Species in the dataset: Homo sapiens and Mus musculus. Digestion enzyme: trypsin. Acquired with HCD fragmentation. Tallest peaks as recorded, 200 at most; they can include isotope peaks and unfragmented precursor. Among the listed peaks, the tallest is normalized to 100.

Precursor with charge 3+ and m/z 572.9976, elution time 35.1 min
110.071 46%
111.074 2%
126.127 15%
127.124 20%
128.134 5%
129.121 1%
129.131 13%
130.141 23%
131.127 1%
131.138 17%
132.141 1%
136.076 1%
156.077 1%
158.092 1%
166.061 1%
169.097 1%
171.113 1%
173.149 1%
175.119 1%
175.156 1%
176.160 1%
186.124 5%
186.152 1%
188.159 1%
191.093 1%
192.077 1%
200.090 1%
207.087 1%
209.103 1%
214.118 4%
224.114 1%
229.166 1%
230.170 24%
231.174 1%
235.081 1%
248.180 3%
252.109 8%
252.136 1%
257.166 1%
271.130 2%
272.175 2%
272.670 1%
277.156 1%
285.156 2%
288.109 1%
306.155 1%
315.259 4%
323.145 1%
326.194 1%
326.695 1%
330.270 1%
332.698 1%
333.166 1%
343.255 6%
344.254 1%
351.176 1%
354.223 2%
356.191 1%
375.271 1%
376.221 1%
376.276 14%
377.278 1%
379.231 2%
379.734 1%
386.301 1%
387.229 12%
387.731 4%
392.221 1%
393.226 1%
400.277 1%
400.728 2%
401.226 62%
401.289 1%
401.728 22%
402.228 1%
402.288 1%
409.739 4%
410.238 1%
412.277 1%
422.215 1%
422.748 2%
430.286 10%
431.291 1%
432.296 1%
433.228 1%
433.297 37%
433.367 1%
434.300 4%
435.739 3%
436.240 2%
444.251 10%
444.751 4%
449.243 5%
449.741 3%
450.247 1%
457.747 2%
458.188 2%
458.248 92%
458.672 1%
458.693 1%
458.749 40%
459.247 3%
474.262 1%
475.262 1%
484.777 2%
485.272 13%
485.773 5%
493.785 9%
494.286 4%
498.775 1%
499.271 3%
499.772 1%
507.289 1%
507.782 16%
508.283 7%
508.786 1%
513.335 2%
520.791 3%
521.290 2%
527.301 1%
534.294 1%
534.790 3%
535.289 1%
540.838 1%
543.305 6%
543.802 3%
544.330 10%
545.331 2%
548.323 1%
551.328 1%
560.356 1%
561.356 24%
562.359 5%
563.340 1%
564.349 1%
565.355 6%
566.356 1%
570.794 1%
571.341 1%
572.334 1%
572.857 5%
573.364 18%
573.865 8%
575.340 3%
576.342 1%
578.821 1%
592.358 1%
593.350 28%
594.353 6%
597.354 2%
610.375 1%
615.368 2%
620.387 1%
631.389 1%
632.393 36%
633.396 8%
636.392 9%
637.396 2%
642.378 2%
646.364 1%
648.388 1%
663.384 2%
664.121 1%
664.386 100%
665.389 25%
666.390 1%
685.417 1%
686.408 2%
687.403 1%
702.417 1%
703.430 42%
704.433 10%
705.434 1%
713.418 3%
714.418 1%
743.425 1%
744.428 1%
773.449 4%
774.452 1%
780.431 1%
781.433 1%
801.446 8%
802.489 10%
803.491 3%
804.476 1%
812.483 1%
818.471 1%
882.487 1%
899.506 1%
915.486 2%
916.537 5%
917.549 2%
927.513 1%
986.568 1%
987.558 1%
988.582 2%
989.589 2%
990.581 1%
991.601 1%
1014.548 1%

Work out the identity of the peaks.
376.276  y1 +K(tmt)
433.297  y2 +G
561.356  y3 +Q
632.393  y4 +A
703.430  y5 +A
916.537  y7 +NV
527.301  y8(2+) +H
343.255  b1 +(tmt)-I
430.286  b2 +S
593.350  b3 +Y
664.386  b4 +A
801.446  b5 +H
401.226  b5(2+)
915.486  b6 +N
458.248  b6(2+)
1014.548  b7 +V
507.782  b7(2+)
543.305  b8(2+) +A
578.821  b9(2+) +A
544.330  y3-NH3
272.670  y3-NH3(2+)
615.368  y4-NH3
686.408  y5-NH3
899.506  y7-NH3
412.277  b2-H2O
575.340  b3-H2O
392.221  b5-H2O(2+)
449.243  b6-H2O(2+)
498.775  b7-H2O(2+)
499.271  b7-NH3(2+)
534.294  b8-H2O(2+)
534.790  b8-NH3(2+)
315.259  a1
565.355  a3
636.392  a4
773.449  a5
986.568  a7
171.113  int(VA)
186.124  int(NV-CO)
209.103  int(AH)
214.118  int(NV)
224.114  int(HN-CO)
252.109  int(HN)
285.156  int(NVA)
323.145  int(AHN)
351.176  int(HNV)
356.191  int(NVAA)
422.215  int(AHNV)
110.071  immonium H
136.076  immonium Y
230.170  tag ion
126.127  tag reporter
127.124  tag reporter
128.134  tag reporter
129.131  tag reporter
130.141  tag reporter
131.138  tag reporter
111.074  immonium H M+1
132.141  tag reporter M+1
231.174  tag ion M+1
344.254  b1 M+1
377.278  y1 M+1
401.728  b5(2+) M+1
402.228  b5(2+) M+2
431.291  b2 M+1
434.300  y2 M+1
449.741  b6-H2O(2+) M+1
458.749  b6(2+) M+1
459.247  b6(2+) M+2
499.772  b7-NH3(2+) M+1
508.283  b7(2+) M+1
508.786  b7(2+) M+2
535.289  b8-NH3(2+) M+1
543.802  b8(2+) M+1
545.331  y3-NH3 M+1
562.359  y3 M+1
566.356  a3 M+1
576.342  b3-H2O M+1
594.353  b3 M+1
633.396  y4 M+1
637.396  a4 M+1
665.389  b4 M+1
666.390  b4 M+2
704.433  y5 M+1
705.434  y5 M+2
774.452  a5 M+1

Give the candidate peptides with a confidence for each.
- (tmt)-ISYAHNVAAQGK(tmt) - 0.99

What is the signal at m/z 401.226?
m/z 401.226 represents b5(2+), namely the first 5 residues (ISYAH), charge 2+.

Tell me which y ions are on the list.
y1, y2, y3, y4, y5, y7 and y8.